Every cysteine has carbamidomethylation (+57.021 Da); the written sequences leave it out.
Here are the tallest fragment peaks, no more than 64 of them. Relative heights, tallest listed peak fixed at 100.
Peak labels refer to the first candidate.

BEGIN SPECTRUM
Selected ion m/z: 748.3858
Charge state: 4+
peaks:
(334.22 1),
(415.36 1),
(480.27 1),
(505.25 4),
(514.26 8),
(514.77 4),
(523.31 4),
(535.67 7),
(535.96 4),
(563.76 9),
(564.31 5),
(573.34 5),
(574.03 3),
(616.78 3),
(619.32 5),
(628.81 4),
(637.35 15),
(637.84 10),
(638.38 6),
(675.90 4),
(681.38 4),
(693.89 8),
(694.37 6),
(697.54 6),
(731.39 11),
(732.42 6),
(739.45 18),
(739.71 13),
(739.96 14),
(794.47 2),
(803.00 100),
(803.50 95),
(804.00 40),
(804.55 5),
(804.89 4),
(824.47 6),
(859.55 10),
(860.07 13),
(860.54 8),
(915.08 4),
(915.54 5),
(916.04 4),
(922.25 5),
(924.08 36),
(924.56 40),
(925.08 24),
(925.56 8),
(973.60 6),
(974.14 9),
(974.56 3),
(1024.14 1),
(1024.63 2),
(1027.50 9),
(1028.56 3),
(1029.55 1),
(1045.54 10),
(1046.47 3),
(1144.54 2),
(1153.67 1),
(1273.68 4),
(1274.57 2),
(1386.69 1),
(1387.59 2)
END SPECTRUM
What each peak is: 803.00 y14++ | 924.08 y16++ | 637.35 b11++ or y5-NH3 | 859.55 y15++ | 1045.54 b9 | 563.76 b10-H2O++ | 1027.50 b18++ or b9-H2O | 514.26 b9-H2O++ | 693.89 b12++ | 694.37 b6 | 973.60 y17++ | 915.08 y16-H2O++ | 523.31 b9++ | 1273.68 b11 | 1046.47 b9 isotope | 1274.57 b11 isotope | 1144.54 b10 | 1386.69 b12
Proposed peptides: {"VQVHDDYSTVELPADLDRGILEHLQK": "90%"}
Molecular formula: C131H208N36O44
Organism: Acidithiobacillus caldus
Neutral mass: 2989.514 Da

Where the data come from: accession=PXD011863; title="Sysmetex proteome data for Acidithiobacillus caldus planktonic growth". The sample under study is from Acidithiobacillus caldus. Sample conditions: material: planktonic cells. Protease for the digest: trypsin. The peptides were measured on LTQ Orbitrap Elite. Fragment m/z values are accurate only to about 0.5.